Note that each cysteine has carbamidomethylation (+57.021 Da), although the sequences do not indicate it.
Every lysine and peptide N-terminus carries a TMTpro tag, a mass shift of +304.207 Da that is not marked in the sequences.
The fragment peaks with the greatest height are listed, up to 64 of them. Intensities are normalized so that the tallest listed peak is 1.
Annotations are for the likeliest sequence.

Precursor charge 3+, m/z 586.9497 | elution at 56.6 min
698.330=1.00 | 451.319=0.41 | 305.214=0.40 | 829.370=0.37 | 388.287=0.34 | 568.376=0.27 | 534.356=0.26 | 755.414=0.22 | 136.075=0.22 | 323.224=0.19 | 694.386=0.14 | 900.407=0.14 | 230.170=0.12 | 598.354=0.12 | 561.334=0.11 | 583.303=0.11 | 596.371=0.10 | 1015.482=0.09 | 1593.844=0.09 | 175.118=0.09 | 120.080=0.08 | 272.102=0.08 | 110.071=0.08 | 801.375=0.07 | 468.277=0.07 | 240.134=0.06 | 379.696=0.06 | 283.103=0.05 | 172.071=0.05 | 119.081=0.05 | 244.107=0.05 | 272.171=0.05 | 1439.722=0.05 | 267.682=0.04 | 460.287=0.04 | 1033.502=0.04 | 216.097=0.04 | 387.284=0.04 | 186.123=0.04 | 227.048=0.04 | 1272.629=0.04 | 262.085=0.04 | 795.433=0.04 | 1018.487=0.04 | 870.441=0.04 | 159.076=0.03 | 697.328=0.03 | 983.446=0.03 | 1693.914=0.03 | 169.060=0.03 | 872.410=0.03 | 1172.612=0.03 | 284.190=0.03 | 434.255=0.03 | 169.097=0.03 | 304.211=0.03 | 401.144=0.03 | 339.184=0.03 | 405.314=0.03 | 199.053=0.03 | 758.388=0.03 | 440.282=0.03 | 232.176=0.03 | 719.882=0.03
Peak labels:
- y1+ +K, 451.319
- y2+ +M[+15.9949], 598.354
- y3+ +C, 758.388
- y3++, 379.696
- b1+ +Y, 468.277
- b2+ +D, 583.303
- b3+ +D, 698.330
- b4+ +M, 829.370
- b5+ +A, 900.407
- y2-CH4SO+, 534.356
- y3-CH4SO+, 694.386
- y4-CH4SO+, 795.433
- b6-H2O+, 983.446
- a1+, 440.282
- a4+, 801.375
- a5+, 872.410
- Y immonium, 136.075
- whole tag, 305.214
Assignment: YDDMATCM[+15.9949]K (0.99)
PTMs: oxidation on M8 | Formula: C61[13C]14H121N13[15N]4O24S3 | Precursor error: -0.6 ppm | Explained intensity: 53% | Bond coverage: 8 of 8 | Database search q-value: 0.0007 | Protein: 14-3-3 protein theta (Ywhaq, P68254) | Precursor neutral mass: 1757.827 Da | Order not fixed by the main ion series: none

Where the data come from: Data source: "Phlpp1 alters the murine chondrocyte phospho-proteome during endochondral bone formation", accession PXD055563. The sample is from Mus musculus. Cleavage enzyme: trypsin. For these measurements the instrument was Orbitrap Fusion Lumos.